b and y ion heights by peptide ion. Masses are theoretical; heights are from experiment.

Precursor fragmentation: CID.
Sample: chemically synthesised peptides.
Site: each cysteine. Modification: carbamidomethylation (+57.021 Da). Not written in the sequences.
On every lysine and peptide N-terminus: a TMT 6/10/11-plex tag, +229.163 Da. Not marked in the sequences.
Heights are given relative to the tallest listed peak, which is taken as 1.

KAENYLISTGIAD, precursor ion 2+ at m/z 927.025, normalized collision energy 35
(476.235, 0.02) y5
(563.267, 0.03) y6
(587.428, 0.03) b1
(589.353, 0.51) b6²⁺
(645.895, 0.72) b7²⁺
(658.465, 0.02) b2
(676.351, 0.02) y7
(689.411, 0.29) b8²⁺
(739.935, 0.08) b9²⁺
(768.445, 0.77) b10²⁺
(787.508, 0.05) b3
(824.987, 1.00) b11²⁺
(860.506, 0.81) b12²⁺
(901.551, 0.03) b4
(1064.614, 0.08) b5
(1177.698, 0.19) b6
(1290.782, 0.37) b7
(1377.814, 0.07) b8
(1478.862, 0.01) b9
(1535.883, 0.02) b10

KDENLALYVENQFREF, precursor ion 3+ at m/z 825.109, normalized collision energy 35
(351.731, 0.21) b2²⁺
(416.252, 0.10) b3²⁺
(451.230, 0.08) y3
(473.274, 0.23) b4²⁺
(529.816, 0.40) b5²⁺
(565.335, 1.00) b6²⁺
(598.298, 0.11) y4
(621.877, 0.83) b7²⁺
(702.455, 0.08) b2
(703.408, 0.78) b8²⁺
(708.351, 0.02) y11²⁺
(726.357, 0.08) y5
(752.942, 0.38) b9²⁺
(764.893, 0.04) y12²⁺
(840.400, 0.27) y6
(874.485, 0.12) b11²⁺
(938.514, 0.09) b12²⁺
(945.541, 0.04) b4
(969.442, 0.39) y7
(1012.049, 0.05) b13²⁺
(1058.625, 0.05) b5
(1068.511, 0.39) y8
(1090.099, 0.09) b14²⁺
(1129.662, 0.09) b6
(1154.620, 0.05) b15²⁺
(1231.574, 0.36) y9
(1242.746, 0.08) b7
(1344.658, 0.16) y10
(1405.809, 0.02) b8
(1415.695, 0.08) y11
(1528.779, 0.02) y12
(1642.822, 0.01) y13
(1771.865, 0.03) y14

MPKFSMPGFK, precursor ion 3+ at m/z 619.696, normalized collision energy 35
(339.213, 0.09) y4²⁺
(361.211, 0.22) b1
(376.276, 0.10) y1
(408.264, 0.06) b3²⁺
(481.799, 0.18) b4²⁺
(523.344, 0.09) y2
(525.315, 0.43) b5²⁺
(580.366, 0.10) y3
(590.835, 0.96) b6²⁺
(639.361, 0.03) b7²⁺
(667.872, 0.05) b8²⁺
(677.418, 0.71) y4
(700.412, 0.01) y8²⁺
(741.406, 0.06) b9²⁺
(748.939, 1.00) y9²⁺
(808.459, 0.07) y5
(815.521, 0.07) b3
(895.491, 0.06) y6
(1042.559, 0.02) y7
(1049.622, 0.01) b5
(1180.662, 0.04) b6

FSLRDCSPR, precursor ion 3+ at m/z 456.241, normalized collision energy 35
(175.119, 0.16) y1
(260.121, 0.02) y4²⁺
(272.172, 0.19) y2
(317.634, 0.02) y5²⁺
(359.204, 0.24) y3
(367.232, 0.34) b4²⁺
(377.239, 0.20) b1
(395.685, 0.05) y6²⁺
(424.745, 1.00) b5²⁺
(464.271, 0.39) b2
(495.743, 0.18) y8²⁺
(504.760, 0.13) b6²⁺
(519.234, 0.80) y4
(548.276, 0.78) b7²⁺
(577.355, 0.29) b3
(596.803, 0.24) b8²⁺
(634.261, 0.43) y5